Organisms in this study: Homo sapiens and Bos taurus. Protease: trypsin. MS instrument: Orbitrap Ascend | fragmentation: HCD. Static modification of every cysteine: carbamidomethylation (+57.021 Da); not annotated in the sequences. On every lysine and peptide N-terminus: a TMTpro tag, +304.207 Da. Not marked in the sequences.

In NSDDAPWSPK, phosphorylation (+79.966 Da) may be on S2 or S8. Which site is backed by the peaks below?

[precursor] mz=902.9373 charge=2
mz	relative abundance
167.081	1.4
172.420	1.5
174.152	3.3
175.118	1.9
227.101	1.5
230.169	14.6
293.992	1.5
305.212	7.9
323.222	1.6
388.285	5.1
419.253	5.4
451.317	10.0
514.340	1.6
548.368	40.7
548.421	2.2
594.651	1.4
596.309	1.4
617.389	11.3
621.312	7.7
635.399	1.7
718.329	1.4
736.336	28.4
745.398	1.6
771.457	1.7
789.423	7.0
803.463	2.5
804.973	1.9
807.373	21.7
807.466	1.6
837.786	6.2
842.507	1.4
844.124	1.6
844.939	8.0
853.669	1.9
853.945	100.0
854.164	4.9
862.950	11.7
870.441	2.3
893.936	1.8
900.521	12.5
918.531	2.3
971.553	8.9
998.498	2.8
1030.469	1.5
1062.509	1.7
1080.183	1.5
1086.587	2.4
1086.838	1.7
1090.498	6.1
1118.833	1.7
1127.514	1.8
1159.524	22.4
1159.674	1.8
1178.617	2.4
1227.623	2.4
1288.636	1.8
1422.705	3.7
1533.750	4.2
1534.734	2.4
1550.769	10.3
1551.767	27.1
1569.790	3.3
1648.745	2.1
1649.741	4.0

Localization to S8 is in line with b3 at 621.312, b4 at 736.336 and b5 at 807.373; localization to S2 is not. S8 carries the modification: NSDDAPWS[+79.9663]PK.

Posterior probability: 0.99
Annotated peaks: tag ion 305.212, b1 419.253, y1 451.317, y2 548.368, y3-H3PO4 617.389, b3 621.312, b4-H2O 718.329, b4 736.336, y4-H3PO4 803.463, b5 807.373, parent-H3PO4++ 853.945, parent-H2O++ 893.936, y5-H3PO4 900.521, y6-H3PO4 971.553, y5 998.498, a7 1062.509, y7-H3PO4 1086.587, b7 1090.498, b8-H3PO4 1159.524, y9-H3PO4 1288.636